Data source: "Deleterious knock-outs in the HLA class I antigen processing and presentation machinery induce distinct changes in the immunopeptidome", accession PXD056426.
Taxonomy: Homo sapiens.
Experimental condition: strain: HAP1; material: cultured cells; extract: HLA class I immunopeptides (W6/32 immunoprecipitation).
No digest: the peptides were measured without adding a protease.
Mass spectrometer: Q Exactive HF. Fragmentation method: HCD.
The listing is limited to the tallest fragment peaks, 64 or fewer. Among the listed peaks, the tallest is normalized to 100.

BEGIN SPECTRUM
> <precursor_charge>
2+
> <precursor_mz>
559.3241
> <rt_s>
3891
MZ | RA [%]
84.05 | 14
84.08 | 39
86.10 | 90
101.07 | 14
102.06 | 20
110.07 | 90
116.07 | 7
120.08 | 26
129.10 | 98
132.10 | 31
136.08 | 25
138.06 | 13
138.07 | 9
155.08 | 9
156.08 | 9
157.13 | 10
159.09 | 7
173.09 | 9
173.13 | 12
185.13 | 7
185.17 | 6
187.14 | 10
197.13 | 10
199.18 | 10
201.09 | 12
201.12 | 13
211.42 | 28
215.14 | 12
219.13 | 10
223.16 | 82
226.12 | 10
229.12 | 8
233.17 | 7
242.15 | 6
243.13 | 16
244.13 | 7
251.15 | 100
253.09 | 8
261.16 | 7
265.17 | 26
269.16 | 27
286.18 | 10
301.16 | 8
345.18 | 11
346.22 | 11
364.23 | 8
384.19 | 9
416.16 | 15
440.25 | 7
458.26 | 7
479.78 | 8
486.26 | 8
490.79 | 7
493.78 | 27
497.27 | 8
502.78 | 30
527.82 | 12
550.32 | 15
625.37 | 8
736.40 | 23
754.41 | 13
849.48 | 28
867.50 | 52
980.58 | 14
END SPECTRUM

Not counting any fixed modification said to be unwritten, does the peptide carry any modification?
Negative.

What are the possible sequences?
{"HLLEKIDHL": "very high"}

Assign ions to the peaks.
132.10  y1
269.16  y2
384.19  y3
497.27  y4
625.37  y5
754.41  y6
867.50  y7
980.58  y8
490.79  y8^2
251.15  b2
364.23  b3
849.48  b7
493.78  b8^2
736.40  y6-H2O
346.22  b3-H2O
223.16  a2
550.32  p-H2O^2
201.12  int(ID-CO)
215.14  int(LE-CO)
229.12  int(ID)
243.13  int(LE)
253.09  int(DH)
486.26  int(EKID)
84.05  E-H2O immonium
84.08  K-NH3 immonium
86.10  L/I immonium
102.06  E immonium
110.07  H immonium